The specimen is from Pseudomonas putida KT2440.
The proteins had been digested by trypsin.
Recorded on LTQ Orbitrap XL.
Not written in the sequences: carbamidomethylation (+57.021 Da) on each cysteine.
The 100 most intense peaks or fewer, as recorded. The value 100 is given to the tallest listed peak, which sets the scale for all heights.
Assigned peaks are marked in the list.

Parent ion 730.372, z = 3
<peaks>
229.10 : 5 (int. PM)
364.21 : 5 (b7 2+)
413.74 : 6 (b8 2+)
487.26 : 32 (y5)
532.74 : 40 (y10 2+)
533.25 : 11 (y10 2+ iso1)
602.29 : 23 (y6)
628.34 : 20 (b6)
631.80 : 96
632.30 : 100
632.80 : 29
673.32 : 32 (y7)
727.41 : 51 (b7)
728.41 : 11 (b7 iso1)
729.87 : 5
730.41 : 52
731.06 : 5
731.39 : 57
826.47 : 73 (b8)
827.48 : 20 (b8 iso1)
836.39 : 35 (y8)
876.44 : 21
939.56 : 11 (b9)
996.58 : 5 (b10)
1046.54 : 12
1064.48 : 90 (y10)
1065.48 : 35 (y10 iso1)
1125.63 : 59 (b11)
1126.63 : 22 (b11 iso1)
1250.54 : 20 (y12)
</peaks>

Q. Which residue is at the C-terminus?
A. R (arginine).

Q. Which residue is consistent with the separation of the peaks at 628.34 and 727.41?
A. The spacing comes out at 99.07. That corresponds to valine (V), residue mass 99.07.

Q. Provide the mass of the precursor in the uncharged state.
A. 2188.094 Da. Working: subtract the proton mass 1.00728 from the m/z, then multiply by 3.

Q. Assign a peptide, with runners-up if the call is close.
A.
- RAGTIEVVIGEPMYAN(deam)GTGPR: 0.99

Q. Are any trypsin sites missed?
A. Yes, 1: after R1.

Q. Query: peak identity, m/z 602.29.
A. The ion at m/z 602.29 is y6, corresponding to the last 6 residues (NGTGPR), charge 1+.

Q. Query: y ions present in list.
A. y5, y6, y7, y8, y10 and y12.